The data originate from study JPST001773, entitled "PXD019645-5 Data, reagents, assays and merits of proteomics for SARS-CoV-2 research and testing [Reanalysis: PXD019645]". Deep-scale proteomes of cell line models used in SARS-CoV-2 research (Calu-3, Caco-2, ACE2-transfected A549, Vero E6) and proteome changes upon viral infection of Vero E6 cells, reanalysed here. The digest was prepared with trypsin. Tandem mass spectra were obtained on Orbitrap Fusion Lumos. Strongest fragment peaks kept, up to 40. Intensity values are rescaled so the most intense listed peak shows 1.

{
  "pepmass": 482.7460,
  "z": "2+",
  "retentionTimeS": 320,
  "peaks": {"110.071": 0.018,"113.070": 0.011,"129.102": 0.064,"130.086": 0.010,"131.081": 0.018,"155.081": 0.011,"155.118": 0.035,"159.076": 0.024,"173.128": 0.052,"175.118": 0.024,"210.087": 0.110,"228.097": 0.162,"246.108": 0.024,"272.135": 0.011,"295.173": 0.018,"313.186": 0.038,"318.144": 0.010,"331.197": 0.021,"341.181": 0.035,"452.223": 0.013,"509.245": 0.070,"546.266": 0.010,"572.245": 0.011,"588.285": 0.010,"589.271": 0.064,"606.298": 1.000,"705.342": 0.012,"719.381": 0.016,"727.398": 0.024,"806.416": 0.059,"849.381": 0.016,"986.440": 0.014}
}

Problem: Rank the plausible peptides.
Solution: ASSIPGYNR
Posterior probability: 0.99

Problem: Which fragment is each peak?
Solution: a2+ = 131.08, internal-PG = 155.08, b2+ = 159.08, y1+ = 175.12, b3-H2O+ = 228.10, b3+ = 246.11, y2-NH3+ = 272.14, internal-PGY = 318.14, b4-H2O+ = 341.18, y3+ = 452.22, y4+ = 509.25, y5-NH3+ = 589.27, y5+ = 606.30, y6+ = 719.38, y7+ = 806.42

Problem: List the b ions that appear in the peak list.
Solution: b2 and b3.

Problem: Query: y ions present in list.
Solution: y1, y3, y4, y5, y6 and y7.

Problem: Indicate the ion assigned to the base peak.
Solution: Ion: y5+. m/z: 606.298. Corresponds to the last 5 residues (PGYNR), charge 1+.